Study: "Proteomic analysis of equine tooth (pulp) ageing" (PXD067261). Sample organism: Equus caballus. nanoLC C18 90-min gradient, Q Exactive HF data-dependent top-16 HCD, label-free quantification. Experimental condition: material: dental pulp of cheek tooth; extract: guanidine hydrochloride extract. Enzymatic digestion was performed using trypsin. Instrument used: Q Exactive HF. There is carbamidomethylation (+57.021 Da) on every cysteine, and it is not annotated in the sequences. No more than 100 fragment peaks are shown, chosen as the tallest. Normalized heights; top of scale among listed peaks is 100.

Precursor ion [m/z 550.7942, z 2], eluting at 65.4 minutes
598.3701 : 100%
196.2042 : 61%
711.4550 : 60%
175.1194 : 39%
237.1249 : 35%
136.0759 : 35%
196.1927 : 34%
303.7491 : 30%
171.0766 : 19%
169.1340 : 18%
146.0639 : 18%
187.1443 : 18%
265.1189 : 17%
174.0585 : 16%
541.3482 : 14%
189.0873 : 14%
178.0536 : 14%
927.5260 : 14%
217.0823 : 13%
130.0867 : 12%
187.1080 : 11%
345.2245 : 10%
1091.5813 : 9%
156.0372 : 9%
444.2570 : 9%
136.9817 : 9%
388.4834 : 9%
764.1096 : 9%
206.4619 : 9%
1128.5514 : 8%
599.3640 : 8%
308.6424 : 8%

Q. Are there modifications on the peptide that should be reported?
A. Yep: acetylation on the N-terminus.

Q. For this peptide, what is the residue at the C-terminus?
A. Residue: arginine (R).

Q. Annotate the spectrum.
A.
146.0639  a1
174.0585  b1
175.1194  y1
345.2245  y3
541.3482  y5
598.3701  y6
711.4550  y7
927.5260  y9

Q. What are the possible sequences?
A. (ac)-MDTIGPVGLR
Assignment confidence: near certain
Alternative assignments: nothing close